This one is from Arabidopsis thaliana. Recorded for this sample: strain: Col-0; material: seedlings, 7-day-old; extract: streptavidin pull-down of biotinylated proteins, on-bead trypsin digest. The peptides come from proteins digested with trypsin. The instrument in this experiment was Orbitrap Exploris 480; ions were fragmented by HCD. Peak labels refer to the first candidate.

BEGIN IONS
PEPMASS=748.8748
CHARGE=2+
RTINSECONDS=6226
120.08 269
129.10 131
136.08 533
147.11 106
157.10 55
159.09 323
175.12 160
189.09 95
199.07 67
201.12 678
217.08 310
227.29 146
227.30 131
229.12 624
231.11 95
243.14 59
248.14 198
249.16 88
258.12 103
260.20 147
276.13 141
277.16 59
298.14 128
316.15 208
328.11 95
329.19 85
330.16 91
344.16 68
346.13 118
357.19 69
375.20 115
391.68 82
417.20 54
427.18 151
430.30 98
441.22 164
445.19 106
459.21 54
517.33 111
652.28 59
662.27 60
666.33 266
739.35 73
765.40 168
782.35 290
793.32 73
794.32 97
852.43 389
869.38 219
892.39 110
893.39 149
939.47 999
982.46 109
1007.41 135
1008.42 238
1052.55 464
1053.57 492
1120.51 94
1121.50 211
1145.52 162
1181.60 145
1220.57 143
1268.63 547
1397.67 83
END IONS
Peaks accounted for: 147.11 is y(1) +K, 260.20 is y(2) +L, 430.30 is y(4) +GI, 517.33 is y(5) +S, 666.33 is y(6) +C(mmts), 765.40 is y(7) +V, 852.43 is y(8) +S, 939.47 is y(9) +S, 1052.55 is y(10) +L, 1181.60 is y(11) +E, 1268.63 is y(12) +S, 1397.67 is y(13) +E, 229.12 is b(2) +VE, 316.15 is b(3) +S, 445.19 is b(4) +E, 129.10 is y(1)-H2O, 298.14 is b(3)-H2O, 427.18 is b(4)-H2O, 201.12 is a(2), 417.20 is a(4), 189.09 is int. ES-CO, 199.07 is int. ES-H2O, 217.08 is int. ES, 243.14 is int. EL, 328.11 is int. ESE-H2O, 330.16 is int. SEL, 346.13 is int. ESE, 459.21 is int. ESEL
Rank 1: VESELSSVC(mmts)SGILK
Probability correct: 90%
PTMs: methylthio (MMTS) blocking on C9
Formula: C62H109N15O23S2
Precursor mass error: +5.9 ppm
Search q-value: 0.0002
Observed mass: 1495.735 Da
Residues whose order the peaks leave open: G11-I12